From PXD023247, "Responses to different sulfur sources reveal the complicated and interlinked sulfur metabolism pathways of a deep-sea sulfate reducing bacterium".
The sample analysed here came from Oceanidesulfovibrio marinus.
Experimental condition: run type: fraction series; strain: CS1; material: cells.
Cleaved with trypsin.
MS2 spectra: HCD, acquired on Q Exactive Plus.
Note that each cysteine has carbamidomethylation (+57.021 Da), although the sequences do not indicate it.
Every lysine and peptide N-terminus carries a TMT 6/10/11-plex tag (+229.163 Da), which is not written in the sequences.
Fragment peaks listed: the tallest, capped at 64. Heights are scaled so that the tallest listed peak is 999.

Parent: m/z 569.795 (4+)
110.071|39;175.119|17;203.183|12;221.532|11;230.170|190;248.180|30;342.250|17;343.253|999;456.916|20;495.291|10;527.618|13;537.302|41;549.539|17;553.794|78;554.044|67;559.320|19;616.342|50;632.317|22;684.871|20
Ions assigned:
mz,ion
110.071,immonium H
175.119,y1
230.170,intact tag
456.916,y10(3+)
495.291,y7(2+)
553.794,parent-CH4SO(4+)
554.044,parent-CH4SO(4+) M+1
559.320,y8(2+)
616.342,y9(2+)
632.317,y6
684.871,y10(2+)
Proposed sequence: M(+15.99)EETTAHNQKPGMTAR (probable, 90%)
Formula: C88[13C]8H160N26[15N]2O31S2
Bond coverage: 6 of 15
Source protein: Efflux RND transporter periplasmic adaptor subunit (E8L03_11755, A0ABX6NG16)
Position in protein: 1-16
Precursor neutral mass: 2275.151 Da
Residues whose order the peaks leave open: M1-A6, P11-A15